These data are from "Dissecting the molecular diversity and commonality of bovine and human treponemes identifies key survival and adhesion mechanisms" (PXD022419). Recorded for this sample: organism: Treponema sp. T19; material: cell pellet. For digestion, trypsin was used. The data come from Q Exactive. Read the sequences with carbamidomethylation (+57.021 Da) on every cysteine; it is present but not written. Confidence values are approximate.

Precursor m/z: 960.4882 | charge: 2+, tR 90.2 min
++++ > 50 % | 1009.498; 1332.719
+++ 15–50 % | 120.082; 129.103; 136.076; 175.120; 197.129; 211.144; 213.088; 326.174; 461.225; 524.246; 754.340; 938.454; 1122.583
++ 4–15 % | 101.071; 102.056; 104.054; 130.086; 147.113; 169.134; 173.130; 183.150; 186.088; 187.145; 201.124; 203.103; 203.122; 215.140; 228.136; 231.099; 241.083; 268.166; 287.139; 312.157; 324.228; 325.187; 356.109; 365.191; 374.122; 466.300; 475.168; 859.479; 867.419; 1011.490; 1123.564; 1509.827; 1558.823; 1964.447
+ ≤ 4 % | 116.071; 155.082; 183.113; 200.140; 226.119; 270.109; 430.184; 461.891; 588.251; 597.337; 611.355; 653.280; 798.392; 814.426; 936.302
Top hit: LTEEDPLIAALTEGYER
Chance of being right: 99%
Molecular formula: C84H134N20O31
Monoisotopic mass: 1918.9524 Da
Precursor mass error: +4.9 ppm
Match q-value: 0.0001
Protein: Phospholipid/glycerol acyltransferase domain-containing protein (HMPREF9195_00819, A0AA87TFA3)
Neutral mass: 1918.962 Da
Residues whose order the peaks leave open: L1-T2, E3-D5, P6-L7, G14-E16
Ion assignments: {"102.056": "immonium E", "136.076": "immonium Y", "175.120": "y1+", "183.150": "int(PL-CO)", "187.145": "a2+", "197.129": "b2-H2O+", "203.103": "int(TE-CO)", "211.144": "int(PL)", "213.088": "int(DP)", "215.140": "b2+", "231.099": "int(TE)", "287.139": "y2-NH3+", "324.228": "int(PLI)", "326.174": "b3-H2O+", "356.109": "int(EED-H2O)", "374.122": "int(EED)", "461.225": "y8-NH3++", "466.300": "int(PLIAA)", "475.168": "int(TEED)", "524.246": "y4+", "588.251": "b5+", "653.280": "y5+", "754.340": "y6+", "798.392": "b7+", "867.419": "y7+", "938.454": "y8+", "1009.498": "y9+", "1122.583": "y10+", "1332.719": "y12+"}